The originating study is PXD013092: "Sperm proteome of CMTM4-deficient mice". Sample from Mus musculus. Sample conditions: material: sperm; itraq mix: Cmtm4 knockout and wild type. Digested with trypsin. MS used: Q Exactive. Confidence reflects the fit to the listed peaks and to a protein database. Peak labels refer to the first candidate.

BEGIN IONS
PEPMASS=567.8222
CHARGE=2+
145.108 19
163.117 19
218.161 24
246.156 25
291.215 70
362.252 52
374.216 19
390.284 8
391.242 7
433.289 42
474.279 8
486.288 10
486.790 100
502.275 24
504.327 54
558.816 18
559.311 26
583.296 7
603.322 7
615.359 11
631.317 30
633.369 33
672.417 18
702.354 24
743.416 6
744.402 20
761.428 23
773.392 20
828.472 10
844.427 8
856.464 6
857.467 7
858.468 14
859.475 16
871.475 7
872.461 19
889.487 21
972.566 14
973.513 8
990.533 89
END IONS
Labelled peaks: 291.215 [y1]; 362.252 [y2]; 433.289 [y3]; 504.327 [y4]; 633.369 [y5]; 761.428 [y6]; 889.487 [y7]; 246.156 [b1]; 374.216 [b2]; 502.275 [b3]; 631.317 [b4]; 702.354 [b5]; 773.392 [b6]; 844.427 [b7]; 615.359 [y5-H2O]; 743.416 [y6-H2O]; 744.402 [y6-NH3]; 871.475 [y7-H2O]; 872.461 [y7-NH3]; 218.161 [a1]; 474.279 [a3]; 603.322 [a4]; 558.816 [prec-H2O 2+]; 559.311 [prec-NH3 2+]; 145.108 [whole tag]
Possible identities:
* (+144.10)-TQQEAAAK(+144.10) | near certain
Mods: an iTRAQ 4-plex tag on the N-terminus and an iTRAQ 4-plex tag on K8
Molecular formula: C42[13C]6H83N13[15N]2O16
Calculated monoisotopic mass: 1133.6284 Da
Precursor mass error: +1.3 ppm
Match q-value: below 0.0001
From protein: Protein ERGIC-53 (Lman1, Q9D0F3)